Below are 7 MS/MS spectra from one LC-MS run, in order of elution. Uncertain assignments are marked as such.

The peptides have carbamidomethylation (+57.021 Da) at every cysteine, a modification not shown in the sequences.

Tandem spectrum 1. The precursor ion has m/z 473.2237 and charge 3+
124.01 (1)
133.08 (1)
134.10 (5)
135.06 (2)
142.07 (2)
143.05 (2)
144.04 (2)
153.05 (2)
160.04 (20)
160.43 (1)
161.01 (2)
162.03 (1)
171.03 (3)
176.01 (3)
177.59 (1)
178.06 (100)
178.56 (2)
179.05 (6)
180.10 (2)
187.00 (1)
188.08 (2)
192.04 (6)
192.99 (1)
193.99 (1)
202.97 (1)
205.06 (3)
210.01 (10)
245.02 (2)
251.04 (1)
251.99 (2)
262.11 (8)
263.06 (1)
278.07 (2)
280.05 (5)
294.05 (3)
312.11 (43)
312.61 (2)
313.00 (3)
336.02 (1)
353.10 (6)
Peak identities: none made
Suggested sequence: not identified
Neutral mass: 1416.649 Da

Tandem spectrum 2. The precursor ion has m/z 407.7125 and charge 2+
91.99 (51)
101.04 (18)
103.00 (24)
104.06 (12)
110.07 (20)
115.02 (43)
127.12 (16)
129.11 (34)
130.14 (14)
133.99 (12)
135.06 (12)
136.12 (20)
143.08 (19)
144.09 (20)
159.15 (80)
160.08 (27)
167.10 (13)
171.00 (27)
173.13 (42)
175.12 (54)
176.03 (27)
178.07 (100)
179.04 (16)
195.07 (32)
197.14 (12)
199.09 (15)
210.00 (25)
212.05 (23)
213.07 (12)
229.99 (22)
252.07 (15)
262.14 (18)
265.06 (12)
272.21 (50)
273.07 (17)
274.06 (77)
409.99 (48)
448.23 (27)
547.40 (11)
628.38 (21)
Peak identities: a1+ 101.04, Imm-H 110.07, y1+ 175.12, b2-H2O+ 212.05, b2+ 229.99, y2+ 274.06, y4+ 448.23
Suggested sequence: QTHSSVR (confidence 65%)
Neutral mass: 813.410 Da

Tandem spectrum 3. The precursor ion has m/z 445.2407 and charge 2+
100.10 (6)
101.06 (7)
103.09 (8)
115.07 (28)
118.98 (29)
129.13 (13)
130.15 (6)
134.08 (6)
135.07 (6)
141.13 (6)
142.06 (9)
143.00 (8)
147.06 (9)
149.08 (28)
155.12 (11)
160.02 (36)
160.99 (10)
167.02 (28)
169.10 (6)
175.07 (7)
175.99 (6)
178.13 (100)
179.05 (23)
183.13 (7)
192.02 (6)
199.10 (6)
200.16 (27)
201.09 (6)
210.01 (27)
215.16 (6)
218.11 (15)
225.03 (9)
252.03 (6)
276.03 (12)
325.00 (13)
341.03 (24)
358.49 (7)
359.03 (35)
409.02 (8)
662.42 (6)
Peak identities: a1+ 101.06, y1-H2O+ 129.13, y1+ 147.06, b2-NH3+ 183.13, b2+ or y2-H2O+ 200.16, y2+ 218.11
Suggested sequence: QATSNGIAK (confidence 70%)
Neutral mass: 888.467 Da

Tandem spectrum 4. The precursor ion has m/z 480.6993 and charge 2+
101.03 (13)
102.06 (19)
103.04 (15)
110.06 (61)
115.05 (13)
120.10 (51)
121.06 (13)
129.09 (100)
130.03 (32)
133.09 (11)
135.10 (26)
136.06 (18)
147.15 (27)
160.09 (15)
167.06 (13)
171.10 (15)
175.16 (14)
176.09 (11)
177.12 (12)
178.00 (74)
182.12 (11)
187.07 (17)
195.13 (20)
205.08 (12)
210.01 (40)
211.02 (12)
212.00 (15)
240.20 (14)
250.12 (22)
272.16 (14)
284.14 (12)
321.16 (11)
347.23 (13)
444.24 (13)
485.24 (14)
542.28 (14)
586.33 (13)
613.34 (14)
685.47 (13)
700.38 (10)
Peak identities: none made
Suggested sequence: no peptide assigned
Neutral mass: 959.384 Da

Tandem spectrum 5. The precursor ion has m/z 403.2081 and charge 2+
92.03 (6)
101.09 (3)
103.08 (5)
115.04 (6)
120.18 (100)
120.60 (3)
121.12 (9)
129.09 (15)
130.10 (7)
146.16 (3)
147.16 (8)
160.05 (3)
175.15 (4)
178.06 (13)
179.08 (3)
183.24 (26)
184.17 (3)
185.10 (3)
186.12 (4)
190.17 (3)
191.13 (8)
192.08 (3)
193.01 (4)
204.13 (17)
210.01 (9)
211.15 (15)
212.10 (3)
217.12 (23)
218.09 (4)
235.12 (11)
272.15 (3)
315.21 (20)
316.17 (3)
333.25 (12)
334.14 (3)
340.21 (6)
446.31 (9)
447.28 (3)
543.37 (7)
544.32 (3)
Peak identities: y1-H2O+ 129.09, y1+ 147.16, y2-H2O+ 186.12, y2+ 204.13, a2+ 235.12, y5++ 272.15, y3-H2O+ 315.21, y3+ 333.25, y4+ 446.31, y4+ isotope 447.28, y5+ 543.37
Suggested sequence: FDPIEGK (confidence 90%)
Molecular formula: C37H56N8O12
Error: -0.2 ppm
Matched intensity: 28%
Backbone bonds with an ion: 5 of 6
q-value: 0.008
Neutral mass: 804.402 Da

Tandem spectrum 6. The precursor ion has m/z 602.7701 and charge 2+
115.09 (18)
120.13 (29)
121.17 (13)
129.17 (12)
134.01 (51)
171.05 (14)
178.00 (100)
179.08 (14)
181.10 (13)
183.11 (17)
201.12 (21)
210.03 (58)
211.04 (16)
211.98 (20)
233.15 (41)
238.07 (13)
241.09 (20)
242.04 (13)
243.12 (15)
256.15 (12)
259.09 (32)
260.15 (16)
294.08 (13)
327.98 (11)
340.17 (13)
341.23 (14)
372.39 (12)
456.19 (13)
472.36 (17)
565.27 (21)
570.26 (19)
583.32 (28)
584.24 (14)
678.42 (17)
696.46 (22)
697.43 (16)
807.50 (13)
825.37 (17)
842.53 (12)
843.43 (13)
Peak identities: b2+ 115.09, y1+ 134.01, y2+ 233.15, b4-H2O+ 241.09, b4+ 259.09, b8-H2O+ 583.32, b9-H2O+ 696.46, b10-H2O+ 825.37, b10+ 843.43
Suggested sequence: GGSGSGPTIEEVD (confidence 90%)
Molecular formula: C48H77N13O23
Error: +0.1 ppm
Matched intensity: 29%
Backbone bonds with an ion: 5 of 12
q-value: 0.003
Neutral mass: 1203.526 Da

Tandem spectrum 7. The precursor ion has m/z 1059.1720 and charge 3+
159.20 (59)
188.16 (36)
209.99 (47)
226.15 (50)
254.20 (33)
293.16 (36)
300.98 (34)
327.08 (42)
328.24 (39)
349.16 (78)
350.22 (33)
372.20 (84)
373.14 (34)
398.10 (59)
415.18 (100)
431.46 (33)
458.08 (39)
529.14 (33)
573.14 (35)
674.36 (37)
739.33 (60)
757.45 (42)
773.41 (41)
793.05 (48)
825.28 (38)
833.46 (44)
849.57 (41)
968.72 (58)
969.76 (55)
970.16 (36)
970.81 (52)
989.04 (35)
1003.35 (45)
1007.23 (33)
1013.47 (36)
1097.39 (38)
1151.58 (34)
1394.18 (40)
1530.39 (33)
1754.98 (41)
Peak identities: none made
Suggested sequence: unknown
Neutral mass: 3174.494 Da

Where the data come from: Proteins were digested with trypsin. These are HCD spectra. Fragment masses are of low resolution, good to about 0.5 m/z.